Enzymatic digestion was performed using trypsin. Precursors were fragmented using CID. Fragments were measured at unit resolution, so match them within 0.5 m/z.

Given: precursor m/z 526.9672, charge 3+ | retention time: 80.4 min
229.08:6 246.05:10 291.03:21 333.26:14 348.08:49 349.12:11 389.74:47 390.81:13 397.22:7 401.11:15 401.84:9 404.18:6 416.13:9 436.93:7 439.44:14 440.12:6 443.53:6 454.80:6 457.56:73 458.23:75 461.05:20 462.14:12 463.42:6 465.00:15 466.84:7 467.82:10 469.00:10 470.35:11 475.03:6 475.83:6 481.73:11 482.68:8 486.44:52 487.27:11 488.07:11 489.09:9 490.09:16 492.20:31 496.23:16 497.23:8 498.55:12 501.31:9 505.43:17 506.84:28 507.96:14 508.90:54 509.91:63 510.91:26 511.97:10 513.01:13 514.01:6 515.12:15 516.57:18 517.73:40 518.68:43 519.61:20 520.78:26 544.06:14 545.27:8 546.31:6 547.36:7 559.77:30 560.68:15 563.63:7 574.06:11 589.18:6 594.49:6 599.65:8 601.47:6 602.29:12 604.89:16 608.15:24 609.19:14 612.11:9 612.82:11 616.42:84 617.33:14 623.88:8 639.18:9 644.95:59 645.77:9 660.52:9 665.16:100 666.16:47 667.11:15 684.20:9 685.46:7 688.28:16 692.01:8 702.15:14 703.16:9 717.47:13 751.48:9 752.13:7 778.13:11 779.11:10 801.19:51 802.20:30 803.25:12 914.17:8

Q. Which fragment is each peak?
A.
291.03  y3 +SGK
348.08  y4 +G
461.05  y5 +I
608.15  y6 +F
665.16  y7 +G
389.74  y8++ +L
467.82  y10++ +GV
518.68  y11++ +T
544.06  b5
702.15  b7 +TG
801.19  b8 +V
401.11  b8++
458.23  b9++ +L
486.44  b10++ +G
559.77  b11++ +F
616.42  b12++ +I
644.95  b13++ +G
688.28  b14++ +S
684.20  b7-H2O
666.16  y7 iso1
703.16  b7 iso1
802.20  b8 iso1

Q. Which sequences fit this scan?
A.
  YPLAVTGVLGFIGSGK - very high, 99%

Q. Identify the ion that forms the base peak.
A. You are looking at y7 at m/z 665.16, which corresponds to the last 7 residues (GFIGSGK), charge 1+.

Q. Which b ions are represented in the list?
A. b5, b7, b8, b9, b10, b11, b12, b13 and b14.

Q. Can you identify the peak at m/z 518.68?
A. The annotation at m/z 518.68 is y11++, which stands for the last 11 residues (TGVLGFIGSGK), charge 2+.

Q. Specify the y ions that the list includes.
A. y3, y4, y5, y6, y7, y8, y10 and y11.